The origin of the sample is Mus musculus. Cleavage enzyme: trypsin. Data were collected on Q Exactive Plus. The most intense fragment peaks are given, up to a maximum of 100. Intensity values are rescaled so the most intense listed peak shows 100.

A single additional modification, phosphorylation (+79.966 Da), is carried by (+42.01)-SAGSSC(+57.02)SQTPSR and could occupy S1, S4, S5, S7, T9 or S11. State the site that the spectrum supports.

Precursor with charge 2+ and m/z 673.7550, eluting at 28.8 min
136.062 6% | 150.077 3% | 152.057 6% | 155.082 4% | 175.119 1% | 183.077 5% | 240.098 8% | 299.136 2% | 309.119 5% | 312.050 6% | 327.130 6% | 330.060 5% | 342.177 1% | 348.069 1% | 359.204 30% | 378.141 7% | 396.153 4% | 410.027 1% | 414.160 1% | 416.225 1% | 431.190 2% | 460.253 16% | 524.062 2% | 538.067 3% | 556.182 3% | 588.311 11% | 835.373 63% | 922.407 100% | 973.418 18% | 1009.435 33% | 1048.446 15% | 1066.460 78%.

Evidence: y9 at 1009.435 and y10 at 1066.460. Fits S1. Does not fit S4. What is seen for y8 at 922.407, y9 at 1009.435 and y10 at 1066.460 fits S1 and does not fit S5. On the basis of y7 at 835.373, y8 at 922.407 and y10 at 1066.460, the site that fits is S1, not S7. Answer: S1 ((+42.01)-S(+79.97)AGSSC(+57.02)SQTPSR).

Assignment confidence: firm
Labelled peaks:
175.119: y1
183.077: b2-98
240.098: b3-98
327.130: b4-98
342.177: y3-17
359.204: y3
414.160: b5-98
460.253: y4
588.311: y5
835.373: y7
922.407: y8
1009.435: y9
1048.446: y10-18
1066.460: y10